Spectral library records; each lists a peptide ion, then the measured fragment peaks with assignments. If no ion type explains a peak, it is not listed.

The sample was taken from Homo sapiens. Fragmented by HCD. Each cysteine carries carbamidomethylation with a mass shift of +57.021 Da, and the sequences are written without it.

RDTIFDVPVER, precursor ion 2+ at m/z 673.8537
Masse 112.087 Int. 1 <R-NH3 immonium>
Masse 120.081 Int. 3 <F immonium>
Masse 157.108 Int. 3 <y1-H2O>
Masse 158.092 Int. 2 <y1-NH3>
Masse 169.133 Int. 4 <internal VP-CO>
Masse 175.118 Int. 33 <y1>
Masse 197.128 Int. 5 <internal VP>
Masse 201.122 Int. 2 <internal VE-CO>
Masse 229.117 Int. 1 <internal VE>
Masse 255.108 Int. 6 <b2-NH3>
Masse 272.134 Int. 10 <b2>
Masse 287.133 Int. 4 <y2-NH3>
Masse 326.169 Int. 4 <internal PVE>
Masse 483.253 Int. 8 <y4-NH3>
Masse 486.263 Int. 1 <b4>
Masse 500.281 Int. 10 <y4>
Masse 582.322 Int. 4 <y5-NH3>
Masse 599.348 Int. 100 <y5>
Masse 616.307 Int. 2 <b5-NH3>
Masse 633.330 Int. 2 <b5>
Masse 664.843 Int. 1 <prec-H2O^2+>
Masse 665.341 Int. 17 <prec-NH3^2+>
Masse 714.374 Int. 1 <y6>
Masse 730.346 Int. 2 <b6-H2O>
Masse 731.332 Int. 18 <b6-NH3>
Masse 748.358 Int. 83 <b6>
Masse 830.402 Int. 4 <b7-NH3>
Masse 847.426 Int. 17 <b7>
Masse 861.446 Int. 4 <y7>
Masse 974.525 Int. 2 <y8>
Masse 1043.550 Int. 2 <b9>
Masse 1075.580 Int. 9 <y9>
Masse 1144.589 Int. 4 <a10>
Masse 1155.574 Int. 1 <b10-NH3>
Masse 1172.582 Int. 8 <b10>
Masse 1173.588 Int. 9 <b10 M+1>
Masse 1190.597 Int. 5 <y10>
Chance of being right: 0.99

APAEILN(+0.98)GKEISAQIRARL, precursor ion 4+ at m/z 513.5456
Masse 102.055 Int. 6 <E immonium>
Masse 141.102 Int. 38 <a2>
Masse 169.097 Int. 28 <b2>
Masse 173.092 Int. 8 <internal AE-CO>
Masse 186.123 Int. 4 <internal GK>
Masse 199.180 Int. 4 <internal IL-CO>
Masse 201.087 Int. 19 <internal AE>
Masse 215.139 Int. 14 <internal EI-CO>
Masse 227.176 Int. 3 <internal IL>
Masse 240.133 Int. 3 <b3>
Masse 243.133 Int. 7 <internal EI>
Masse 298.139 Int. 21 <internal PAE>
Masse 314.171 Int. 16 <internal AEI>
Masse 369.178 Int. 3 <b4>
Masse 411.224 Int. 15 <internal PAEI>
Masse 428.926 Int. 6 <y11^3+>
Masse 447.937 Int. 23 <y12^3+>
Masse 457.781 Int. 20 <y8^2+>
Masse 486.278 Int. 24 <y13^3+>
Masse 495.786 Int. 42 <y18^4+>
Masse 496.037 Int. 42 <y18^4+ M+1>
Masse 523.973 Int. 18 <y14^3+>
Masse 524.305 Int. 21 <internal PAEIL>
Masse 561.665 Int. 10 <y15^3+>
Masse 578.843 Int. 50 <y10^2+>
Masse 604.682 Int. 14 <y16^3+>
Masse 628.361 Int. 29 <y17^3+>
Masse 639.332 Int. 4 <internal PAEILN(+0.98)>
Masse 642.890 Int. 8 <y11^2+>
Masse 660.713 Int. 6 <y18^3+>
Masse 671.401 Int. 30 <y12^2+>
Masse 719.910 Int. 6 <y13-H2O^2+>
Masse 720.402 Int. 10 <y13-NH3^2+>
Masse 728.914 Int. 100 <y13^2+>
Masse 776.448 Int. 5 <y14-H2O^2+>
Masse 776.949 Int. 8 <y14-NH3^2+>
Masse 785.456 Int. 50 <y14^2+>
Masse 841.996 Int. 12 <y15^2+>
Masse 897.524 Int. 4 <y8-NH3>
Masse 906.518 Int. 5 <y16^2+>
Chance of being right: 0.98

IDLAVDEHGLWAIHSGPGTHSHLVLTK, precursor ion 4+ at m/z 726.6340
Masse 201.123 Int. 53 <a2>
Masse 215.139 Int. 25 <internal LT>
Masse 223.155 Int. 15 <internal IH-CO>
Masse 229.118 Int. 100 <b2>
Masse 248.161 Int. 29 <y2>
Masse 251.150 Int. 26 <internal IH>
Masse 300.155 Int. 37 <internal DLA>
Masse 342.203 Int. 49 <b3>
Masse 361.243 Int. 26 <y3>
Masse 399.225 Int. 14 <internal DLAV>
Masse 413.240 Int. 24 <b4>
Masse 460.313 Int. 14 <y4>
Masse 490.934 Int. 18 <y14^3+>
Masse 595.336 Int. 13 <y11^2+>
Masse 623.845 Int. 26 <y12^2+>
Masse 667.365 Int. 34 <y13^2+>
Masse 669.608 Int. 15 <y25^4+>
Masse 669.856 Int. 22 <y25^4+ M+1>
Masse 670.113 Int. 17 <y25^4+ M+2>
Masse 716.719 Int. 27 <y20^3+>
Masse 722.369 Int. 13 <prec-NH3^4+>
Masse 735.894 Int. 40 <y14^2+>
Masse 736.394 Int. 45 <y14^2+ M+1>
Masse 759.738 Int. 13 <y21^3+>
Masse 797.485 Int. 16 <y7>
Masse 798.075 Int. 41 <y22^3+>
Masse 831.098 Int. 43 <y23^3+>
Masse 854.775 Int. 41 <y24^3+>
Masse 892.474 Int. 34 <y25^3+>
Masse 920.995 Int. 19 <y17^2+>
Masse 930.817 Int. 33 <y26^3+>
Masse 931.149 Int. 67 <y26^3+ M+1>
Masse 934.542 Int. 13 <y8>
Masse 1006.049 Int. 41 <y19^2+>
Masse 1074.574 Int. 17 <y20^2+>
Masse 1189.663 Int. 14 <y11>
Masse 1246.680 Int. 25 <y12>
Masse 1320.664 Int. 22 <b12>
Masse 1333.709 Int. 22 <y13>
Chance of being right: 0.99